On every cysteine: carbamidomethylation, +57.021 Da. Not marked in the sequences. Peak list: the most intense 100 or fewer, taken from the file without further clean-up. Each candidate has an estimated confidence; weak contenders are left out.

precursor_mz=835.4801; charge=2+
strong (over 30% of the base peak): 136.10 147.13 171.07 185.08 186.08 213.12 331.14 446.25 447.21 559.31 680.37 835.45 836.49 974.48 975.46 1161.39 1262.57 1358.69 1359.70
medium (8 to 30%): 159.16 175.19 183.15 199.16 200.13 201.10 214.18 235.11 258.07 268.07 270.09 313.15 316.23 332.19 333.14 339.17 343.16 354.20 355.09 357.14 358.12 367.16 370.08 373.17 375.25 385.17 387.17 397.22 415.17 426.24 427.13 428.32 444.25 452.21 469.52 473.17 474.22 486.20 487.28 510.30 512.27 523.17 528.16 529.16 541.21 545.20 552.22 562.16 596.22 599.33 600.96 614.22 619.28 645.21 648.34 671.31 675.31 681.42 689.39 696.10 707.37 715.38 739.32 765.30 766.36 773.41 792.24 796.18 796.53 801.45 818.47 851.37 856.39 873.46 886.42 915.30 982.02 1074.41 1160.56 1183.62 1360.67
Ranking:
- LVVPTSVTQWLGEIK	almost certain
Modified residues: none
Precursor mass error: +0.4 ppm
Share of listed intensity explained: 23%
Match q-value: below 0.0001
Source protein: Sterol desaturase-like (Tery_3135, Q10ZQ9)
Location: 65-79
Observed mass: 1668.946 Da
Stretches of unproven order: L1-V2, P4-T5, S6-V7, Q9-W10, G12-I14
Peak labels:
| m/z | ion |
|---|---|
| 147.13 | y1 |
| 159.16 | imm(W) |
| 185.08 | a2 |
| 213.12 | b2 |
| 446.25 | y4 |
| 510.30 | b5 |
| 559.31 | y5 |
| 856.39 | y7-NH3 |
| 873.46 | y7 |
| 974.48 | y8 |
| 975.46 | y8 isotope |
| 1160.56 | y10 |
| 1358.69 | y12 |
| 1359.70 | y12 isotope |

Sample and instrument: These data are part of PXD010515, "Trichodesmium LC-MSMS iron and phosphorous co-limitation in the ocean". This one is from Trichodesmium erythraeum IMS101. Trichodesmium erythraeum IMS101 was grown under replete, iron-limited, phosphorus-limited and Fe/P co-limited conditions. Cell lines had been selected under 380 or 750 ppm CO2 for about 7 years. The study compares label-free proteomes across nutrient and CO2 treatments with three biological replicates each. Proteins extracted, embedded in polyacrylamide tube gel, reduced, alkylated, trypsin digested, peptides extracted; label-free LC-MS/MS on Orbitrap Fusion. Conditions of this sample: strain: IMS101. The digest was prepared with trypsin. Measurements were performed with Orbitrap Fusion as the instrument. Fragments were measured at unit resolution, so match them within 0.5 m/z.